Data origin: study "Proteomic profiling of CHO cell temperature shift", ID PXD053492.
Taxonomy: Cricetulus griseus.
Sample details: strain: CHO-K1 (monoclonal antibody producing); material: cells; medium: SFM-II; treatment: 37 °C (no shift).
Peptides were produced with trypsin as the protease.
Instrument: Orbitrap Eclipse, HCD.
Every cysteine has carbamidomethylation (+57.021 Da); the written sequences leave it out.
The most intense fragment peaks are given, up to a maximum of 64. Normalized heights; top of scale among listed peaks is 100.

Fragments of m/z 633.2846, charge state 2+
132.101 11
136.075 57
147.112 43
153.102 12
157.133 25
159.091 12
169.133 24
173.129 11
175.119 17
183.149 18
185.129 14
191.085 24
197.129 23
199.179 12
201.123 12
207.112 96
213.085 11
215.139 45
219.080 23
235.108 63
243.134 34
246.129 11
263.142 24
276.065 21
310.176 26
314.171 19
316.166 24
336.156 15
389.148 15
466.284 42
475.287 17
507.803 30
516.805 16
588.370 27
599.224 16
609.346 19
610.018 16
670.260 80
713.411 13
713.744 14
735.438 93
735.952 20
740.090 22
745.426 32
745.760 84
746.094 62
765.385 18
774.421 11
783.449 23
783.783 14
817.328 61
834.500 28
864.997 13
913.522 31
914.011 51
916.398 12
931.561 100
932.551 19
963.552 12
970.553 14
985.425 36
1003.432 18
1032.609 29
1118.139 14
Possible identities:
1) HSQDMAFVSML (prob. 90%)
Calculated mass: 1264.5580 Da | Error: -2.7 ppm | Share of listed intensity explained: 14% | Measured neutral mass: 1264.555 Da
Explained peaks:
ion	m/z
b6	670.26
b7	817.33
b9-H2O	985.43
y2	263.14
b9	1003.43
b5	599.22
b8	916.40
y1	132.10